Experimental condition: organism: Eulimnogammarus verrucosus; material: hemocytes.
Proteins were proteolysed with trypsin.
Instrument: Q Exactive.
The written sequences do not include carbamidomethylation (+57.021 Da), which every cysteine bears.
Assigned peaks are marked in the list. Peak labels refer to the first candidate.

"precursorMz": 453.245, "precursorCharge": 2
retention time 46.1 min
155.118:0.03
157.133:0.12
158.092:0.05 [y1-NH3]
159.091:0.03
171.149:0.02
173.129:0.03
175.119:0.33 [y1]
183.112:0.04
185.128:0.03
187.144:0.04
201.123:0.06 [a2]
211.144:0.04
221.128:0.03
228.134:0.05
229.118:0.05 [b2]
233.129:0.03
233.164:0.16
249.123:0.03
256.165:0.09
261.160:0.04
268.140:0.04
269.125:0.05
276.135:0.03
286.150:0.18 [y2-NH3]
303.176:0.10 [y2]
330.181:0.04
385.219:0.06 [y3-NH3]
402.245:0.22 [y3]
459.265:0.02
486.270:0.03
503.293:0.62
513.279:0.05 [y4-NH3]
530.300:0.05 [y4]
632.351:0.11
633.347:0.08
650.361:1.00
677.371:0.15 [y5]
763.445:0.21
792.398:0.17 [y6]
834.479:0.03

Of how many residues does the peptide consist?
It has 7 residues.

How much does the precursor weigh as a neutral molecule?
904.475 Da. Working: subtract the proton mass 1.00728 from the m/z, then multiply by 2.

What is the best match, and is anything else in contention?
IDFQVQR (almost certain)

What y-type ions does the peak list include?
y1, y2, y3, y4, y5 and y6.

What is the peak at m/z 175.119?
m/z 175.119 is labelled y1, which refers to the last residue (R), charge 1+.